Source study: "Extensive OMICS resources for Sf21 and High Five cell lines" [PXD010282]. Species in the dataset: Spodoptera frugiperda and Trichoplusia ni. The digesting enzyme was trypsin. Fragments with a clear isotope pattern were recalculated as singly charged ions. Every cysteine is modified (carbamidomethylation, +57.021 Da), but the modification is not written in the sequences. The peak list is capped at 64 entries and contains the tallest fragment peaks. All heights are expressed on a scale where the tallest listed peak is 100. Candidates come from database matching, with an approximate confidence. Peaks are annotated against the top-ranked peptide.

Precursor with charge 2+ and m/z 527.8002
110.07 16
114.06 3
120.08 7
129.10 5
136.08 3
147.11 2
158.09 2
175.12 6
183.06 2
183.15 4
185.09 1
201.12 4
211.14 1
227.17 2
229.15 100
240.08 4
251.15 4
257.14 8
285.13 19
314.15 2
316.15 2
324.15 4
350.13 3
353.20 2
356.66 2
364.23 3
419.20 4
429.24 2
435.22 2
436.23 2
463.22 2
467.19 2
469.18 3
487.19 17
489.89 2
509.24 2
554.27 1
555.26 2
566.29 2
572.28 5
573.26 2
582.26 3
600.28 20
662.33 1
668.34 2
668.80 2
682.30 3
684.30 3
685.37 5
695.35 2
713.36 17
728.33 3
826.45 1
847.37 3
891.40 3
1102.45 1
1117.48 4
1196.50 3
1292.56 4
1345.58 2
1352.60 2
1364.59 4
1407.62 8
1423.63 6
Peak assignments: y2 +PL = 229.15; b2 +HF = 285.13; b4 +SD = 487.19; b5 +I = 600.28; b6 +L = 713.36; b7 +L = 826.45; y2-H2O = 211.14; b4-H2O = 469.18; b5-H2O = 582.26; b6-H2O = 695.35; a2 = 257.14; a5 = 572.28; a6 = 685.37; internal-IL = 227.17; internal-SDI = 316.15; internal-FSD = 350.13; internal-SDIL = 429.24; internal-FSDI = 463.22; imm. H = 110.07; imm. F = 120.08
Candidate peptides:
  HFSDILLPL, probability 50%
  HFSDLLLPL, probability 50%
Measured neutral mass: 1053.586 Da